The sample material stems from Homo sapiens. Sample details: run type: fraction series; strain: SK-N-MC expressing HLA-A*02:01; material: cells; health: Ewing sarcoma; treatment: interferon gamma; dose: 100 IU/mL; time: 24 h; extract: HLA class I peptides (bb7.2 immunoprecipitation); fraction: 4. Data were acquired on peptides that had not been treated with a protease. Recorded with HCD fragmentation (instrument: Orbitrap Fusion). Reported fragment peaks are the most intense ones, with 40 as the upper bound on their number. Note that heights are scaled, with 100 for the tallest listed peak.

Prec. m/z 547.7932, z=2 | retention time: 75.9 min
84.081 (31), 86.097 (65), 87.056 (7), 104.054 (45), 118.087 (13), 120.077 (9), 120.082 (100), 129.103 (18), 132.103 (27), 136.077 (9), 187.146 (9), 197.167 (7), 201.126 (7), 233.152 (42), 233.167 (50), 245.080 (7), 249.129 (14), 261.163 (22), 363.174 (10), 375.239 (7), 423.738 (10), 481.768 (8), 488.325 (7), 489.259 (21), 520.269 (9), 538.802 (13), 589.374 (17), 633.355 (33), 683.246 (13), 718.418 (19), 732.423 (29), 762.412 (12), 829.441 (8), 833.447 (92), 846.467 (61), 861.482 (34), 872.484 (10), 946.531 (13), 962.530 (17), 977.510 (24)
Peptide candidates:
- KMM[Oxidation]LIVNMV: 0.55
- KM[Oxidation]MLIVNMV: 0.45
The peaks do not settle the modification site.
Protein's organism: Homo sapiens
Neutral mass: 1093.572 Da
Interpreted peaks, taking the likeliest candidate: 84.081 is imm(K-NH3), 86.097 is imm(L/I), 87.056 is imm(N), 104.054 is imm(M), 118.087 is y1, 249.129 is y2, 363.174 is y3, 423.738 is b7++, 489.259 is b8++, 520.269 is b4, 633.355 is b5, 732.423 is b6, 829.441 is b7-NH3, 846.467 is b7, 977.510 is b8
Likely co-fragmented peptide: FLDETLRSL (2+), giving 132.103 is y1, 261.163 is b2, 375.239 is y3, 488.325 is y4, 589.374 is y5, 718.418 is y6, 833.447 is y7, 946.531 is y8